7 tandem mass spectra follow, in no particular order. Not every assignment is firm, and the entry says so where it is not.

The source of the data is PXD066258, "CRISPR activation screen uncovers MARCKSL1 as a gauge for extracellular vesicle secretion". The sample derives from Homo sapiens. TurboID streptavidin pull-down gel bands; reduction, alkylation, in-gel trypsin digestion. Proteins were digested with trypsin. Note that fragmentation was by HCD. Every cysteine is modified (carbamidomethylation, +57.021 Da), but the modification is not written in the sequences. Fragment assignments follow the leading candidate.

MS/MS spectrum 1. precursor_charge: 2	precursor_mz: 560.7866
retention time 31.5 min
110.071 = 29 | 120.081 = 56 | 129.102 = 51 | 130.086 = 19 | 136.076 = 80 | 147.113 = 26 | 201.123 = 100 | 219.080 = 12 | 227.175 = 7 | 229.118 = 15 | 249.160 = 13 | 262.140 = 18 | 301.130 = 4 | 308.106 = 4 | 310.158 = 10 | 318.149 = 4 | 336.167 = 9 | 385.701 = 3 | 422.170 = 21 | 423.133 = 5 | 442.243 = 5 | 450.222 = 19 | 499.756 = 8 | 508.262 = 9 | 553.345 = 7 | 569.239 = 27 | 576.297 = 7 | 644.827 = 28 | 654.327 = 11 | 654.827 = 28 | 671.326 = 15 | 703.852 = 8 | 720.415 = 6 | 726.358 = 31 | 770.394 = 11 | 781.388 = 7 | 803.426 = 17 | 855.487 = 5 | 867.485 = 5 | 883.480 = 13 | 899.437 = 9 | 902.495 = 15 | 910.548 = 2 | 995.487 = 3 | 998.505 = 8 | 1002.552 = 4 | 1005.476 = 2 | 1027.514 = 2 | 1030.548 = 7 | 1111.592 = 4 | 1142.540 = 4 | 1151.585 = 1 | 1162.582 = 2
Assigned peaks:
y1 +K 147.113
y5 576.297
y7 +LN 803.426
y8 +V 902.495
b2 +MS 219.080
b3 +V 318.149
y1-H2O 129.102
y1-NH3 130.086
Match: MSVLNNSEVK
Conf.: 70%
Other candidates: none found

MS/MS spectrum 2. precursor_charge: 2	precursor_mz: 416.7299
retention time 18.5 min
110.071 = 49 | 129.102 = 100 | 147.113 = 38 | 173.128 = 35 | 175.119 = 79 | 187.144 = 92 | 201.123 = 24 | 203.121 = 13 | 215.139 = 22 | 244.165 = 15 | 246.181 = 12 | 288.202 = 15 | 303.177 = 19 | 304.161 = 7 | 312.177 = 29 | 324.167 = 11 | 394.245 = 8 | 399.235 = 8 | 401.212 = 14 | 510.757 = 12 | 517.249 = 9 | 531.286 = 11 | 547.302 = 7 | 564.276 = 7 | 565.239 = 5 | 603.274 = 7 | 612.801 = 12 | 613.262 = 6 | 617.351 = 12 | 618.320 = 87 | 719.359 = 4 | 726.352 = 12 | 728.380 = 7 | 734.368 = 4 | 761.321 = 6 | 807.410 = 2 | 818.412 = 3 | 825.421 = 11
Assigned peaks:
y1 +R 175.119
y2 +Q 303.177
y4 +VE 531.286
y5 +S 618.320
b2 +TL 215.139
a2 187.144
Match: TLSVEQR
Conf.: 50%
Other candidates: none found

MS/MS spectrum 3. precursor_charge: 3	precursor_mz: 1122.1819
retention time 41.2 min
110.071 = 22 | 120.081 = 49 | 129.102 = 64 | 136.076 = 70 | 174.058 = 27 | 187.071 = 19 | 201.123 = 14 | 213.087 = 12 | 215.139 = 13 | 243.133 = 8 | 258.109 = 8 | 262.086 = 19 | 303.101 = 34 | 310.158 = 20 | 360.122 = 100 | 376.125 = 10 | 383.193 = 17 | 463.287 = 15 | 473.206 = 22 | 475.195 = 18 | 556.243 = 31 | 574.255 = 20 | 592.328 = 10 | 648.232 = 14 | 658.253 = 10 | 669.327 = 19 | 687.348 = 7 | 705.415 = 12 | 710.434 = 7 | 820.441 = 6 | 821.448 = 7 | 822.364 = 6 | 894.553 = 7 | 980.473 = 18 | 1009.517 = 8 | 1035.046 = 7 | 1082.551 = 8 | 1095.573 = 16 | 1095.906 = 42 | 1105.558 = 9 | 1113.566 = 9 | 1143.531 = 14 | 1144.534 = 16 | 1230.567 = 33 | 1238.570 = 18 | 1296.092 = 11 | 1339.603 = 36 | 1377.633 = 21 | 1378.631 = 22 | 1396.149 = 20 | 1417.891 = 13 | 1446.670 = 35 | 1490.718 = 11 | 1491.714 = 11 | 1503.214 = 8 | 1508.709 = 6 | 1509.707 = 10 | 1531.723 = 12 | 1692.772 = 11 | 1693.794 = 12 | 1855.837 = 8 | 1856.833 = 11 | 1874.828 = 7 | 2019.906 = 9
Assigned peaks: nothing assigned
Match: none found

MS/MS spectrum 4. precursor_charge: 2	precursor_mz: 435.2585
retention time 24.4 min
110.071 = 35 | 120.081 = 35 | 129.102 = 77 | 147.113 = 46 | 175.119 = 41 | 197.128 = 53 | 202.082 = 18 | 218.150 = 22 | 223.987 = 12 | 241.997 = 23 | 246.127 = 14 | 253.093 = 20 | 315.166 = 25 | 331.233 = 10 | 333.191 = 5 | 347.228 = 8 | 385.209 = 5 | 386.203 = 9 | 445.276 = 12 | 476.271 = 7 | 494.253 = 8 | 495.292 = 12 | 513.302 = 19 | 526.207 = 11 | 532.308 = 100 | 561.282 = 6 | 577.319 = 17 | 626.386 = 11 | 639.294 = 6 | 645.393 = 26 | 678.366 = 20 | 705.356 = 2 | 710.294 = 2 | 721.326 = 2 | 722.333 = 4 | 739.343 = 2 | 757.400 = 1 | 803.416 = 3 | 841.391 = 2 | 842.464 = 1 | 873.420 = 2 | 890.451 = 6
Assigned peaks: nothing assigned
Match: none found

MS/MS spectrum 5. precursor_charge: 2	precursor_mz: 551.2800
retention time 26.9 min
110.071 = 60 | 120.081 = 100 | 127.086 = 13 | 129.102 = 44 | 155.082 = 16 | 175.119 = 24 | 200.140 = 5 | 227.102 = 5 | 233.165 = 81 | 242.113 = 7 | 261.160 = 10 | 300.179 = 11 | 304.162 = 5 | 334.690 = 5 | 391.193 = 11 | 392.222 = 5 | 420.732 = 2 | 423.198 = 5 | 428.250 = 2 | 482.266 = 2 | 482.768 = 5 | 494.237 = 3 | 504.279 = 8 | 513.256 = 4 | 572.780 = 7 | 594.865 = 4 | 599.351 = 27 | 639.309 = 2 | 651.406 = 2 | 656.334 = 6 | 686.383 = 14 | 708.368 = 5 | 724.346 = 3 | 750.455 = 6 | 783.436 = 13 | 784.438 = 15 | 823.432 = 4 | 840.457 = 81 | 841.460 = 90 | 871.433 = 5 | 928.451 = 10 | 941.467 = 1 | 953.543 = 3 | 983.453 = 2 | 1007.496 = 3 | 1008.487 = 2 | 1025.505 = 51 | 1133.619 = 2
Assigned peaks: nothing assigned
Match: not identified

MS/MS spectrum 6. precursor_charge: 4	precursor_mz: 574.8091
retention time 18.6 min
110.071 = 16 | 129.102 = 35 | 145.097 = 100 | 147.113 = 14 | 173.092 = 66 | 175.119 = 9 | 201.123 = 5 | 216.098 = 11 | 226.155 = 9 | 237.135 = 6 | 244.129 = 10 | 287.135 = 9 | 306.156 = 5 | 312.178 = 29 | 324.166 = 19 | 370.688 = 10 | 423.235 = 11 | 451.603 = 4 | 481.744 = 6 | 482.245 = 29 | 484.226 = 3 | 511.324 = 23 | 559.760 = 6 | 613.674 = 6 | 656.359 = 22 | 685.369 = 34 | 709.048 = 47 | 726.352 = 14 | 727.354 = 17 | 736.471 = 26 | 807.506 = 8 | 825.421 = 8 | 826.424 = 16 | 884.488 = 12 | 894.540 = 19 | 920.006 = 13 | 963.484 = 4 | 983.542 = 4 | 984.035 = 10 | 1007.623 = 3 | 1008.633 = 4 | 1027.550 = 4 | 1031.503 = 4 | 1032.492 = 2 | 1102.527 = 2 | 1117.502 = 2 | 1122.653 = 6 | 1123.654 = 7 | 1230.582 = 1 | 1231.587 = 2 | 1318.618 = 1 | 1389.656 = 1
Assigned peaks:
y1 +K 147.113
y5 511.324
y7 +PK 736.471
y8 +A 807.506
y9 +S 894.540
y10 +I 1007.623
y11 +D 1122.653
b2 +TA 173.092
b3 +A 244.129
y1-H2O 129.102
a2 145.097
internal ASG 216.098
internal AASG 287.135
y10 M+1 1008.633
y11 M+1 1123.654
Match: TAASGAAGDKDTKDISAPKPGPLK
Conf.: 90%
Other candidates: none found

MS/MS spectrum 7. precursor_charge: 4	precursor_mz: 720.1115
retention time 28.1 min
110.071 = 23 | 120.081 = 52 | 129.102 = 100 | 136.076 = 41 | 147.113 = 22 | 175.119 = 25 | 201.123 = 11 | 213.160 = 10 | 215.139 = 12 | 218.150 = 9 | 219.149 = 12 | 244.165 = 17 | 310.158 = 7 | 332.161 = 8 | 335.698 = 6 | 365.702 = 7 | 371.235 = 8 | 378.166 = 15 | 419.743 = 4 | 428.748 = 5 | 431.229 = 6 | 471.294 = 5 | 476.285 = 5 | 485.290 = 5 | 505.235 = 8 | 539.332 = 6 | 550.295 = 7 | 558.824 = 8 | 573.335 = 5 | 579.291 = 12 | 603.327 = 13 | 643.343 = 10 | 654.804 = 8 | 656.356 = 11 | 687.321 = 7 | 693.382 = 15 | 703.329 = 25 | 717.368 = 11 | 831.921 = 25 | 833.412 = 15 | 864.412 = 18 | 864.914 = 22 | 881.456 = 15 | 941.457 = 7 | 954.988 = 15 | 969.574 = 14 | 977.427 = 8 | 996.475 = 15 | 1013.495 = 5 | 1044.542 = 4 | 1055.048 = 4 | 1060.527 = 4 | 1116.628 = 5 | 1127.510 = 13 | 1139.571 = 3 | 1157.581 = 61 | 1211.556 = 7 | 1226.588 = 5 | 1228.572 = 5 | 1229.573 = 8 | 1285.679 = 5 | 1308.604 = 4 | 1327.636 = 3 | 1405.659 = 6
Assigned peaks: nothing assigned
Match: none found